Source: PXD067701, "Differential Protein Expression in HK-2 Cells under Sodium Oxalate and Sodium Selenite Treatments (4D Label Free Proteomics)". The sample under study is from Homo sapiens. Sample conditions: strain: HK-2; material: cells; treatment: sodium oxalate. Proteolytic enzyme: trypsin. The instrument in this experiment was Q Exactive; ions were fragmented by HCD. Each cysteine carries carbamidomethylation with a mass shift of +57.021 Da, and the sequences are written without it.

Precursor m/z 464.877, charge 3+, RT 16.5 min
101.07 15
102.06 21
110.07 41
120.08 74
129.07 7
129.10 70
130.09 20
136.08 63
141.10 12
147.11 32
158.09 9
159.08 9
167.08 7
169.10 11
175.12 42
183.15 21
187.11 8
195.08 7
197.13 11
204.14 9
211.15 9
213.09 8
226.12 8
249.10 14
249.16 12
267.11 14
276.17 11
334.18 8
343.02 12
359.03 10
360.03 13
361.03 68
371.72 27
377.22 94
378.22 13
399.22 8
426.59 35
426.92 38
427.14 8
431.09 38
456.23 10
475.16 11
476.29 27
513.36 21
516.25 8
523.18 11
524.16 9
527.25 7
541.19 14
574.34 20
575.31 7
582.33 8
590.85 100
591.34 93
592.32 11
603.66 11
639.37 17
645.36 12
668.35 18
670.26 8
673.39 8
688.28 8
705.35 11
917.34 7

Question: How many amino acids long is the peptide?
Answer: The peptide is 11 residues long.

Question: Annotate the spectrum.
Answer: 175.12 (y1) | 276.17 (y2) | 377.22 (y3) | 476.29 (y4) | 705.35 (y6) | 267.11 (b2) | 427.14 (b3) | 541.19 (b4) | 917.34 (b7) | 158.09 (y1-NH3) | 249.10 (b2-H2O) | 523.18 (b4-H2O) | 524.16 (b4-NH3) | 102.06 (a1) | 110.07 (imm. H) | 120.08 (imm. F)

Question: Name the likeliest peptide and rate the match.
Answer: EHCNFNDVTTR
Assignment confidence: 99%

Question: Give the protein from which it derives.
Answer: CD59 glycoprotein (CD59, P13987), residues 68 to 78.

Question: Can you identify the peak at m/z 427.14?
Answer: It is b3 at m/z 427.14: the first 3 residues (EHC), charge 1+.

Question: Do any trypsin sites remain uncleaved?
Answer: No site was missed.